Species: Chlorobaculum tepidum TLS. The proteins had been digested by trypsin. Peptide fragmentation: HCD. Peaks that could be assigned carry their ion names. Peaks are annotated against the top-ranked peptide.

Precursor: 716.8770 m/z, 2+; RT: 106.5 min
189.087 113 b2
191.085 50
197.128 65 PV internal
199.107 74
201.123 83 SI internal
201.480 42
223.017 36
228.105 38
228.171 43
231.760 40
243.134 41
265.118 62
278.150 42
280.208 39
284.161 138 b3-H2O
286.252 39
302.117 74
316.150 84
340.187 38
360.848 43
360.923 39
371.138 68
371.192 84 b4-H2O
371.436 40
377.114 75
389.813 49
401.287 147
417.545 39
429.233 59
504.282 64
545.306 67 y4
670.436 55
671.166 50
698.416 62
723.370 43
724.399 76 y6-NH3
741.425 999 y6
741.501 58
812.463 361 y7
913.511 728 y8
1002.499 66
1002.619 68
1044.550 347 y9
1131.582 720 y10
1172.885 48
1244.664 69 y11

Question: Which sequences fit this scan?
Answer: TSISMTAPVLQER
Confidence: almost certain

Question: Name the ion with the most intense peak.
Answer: The peak at m/z 741.425 comes from y6, that is, the last 6 residues (PVLQER), charge 1+.

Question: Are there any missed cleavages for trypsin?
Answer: None were missed.

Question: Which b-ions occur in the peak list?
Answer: b2.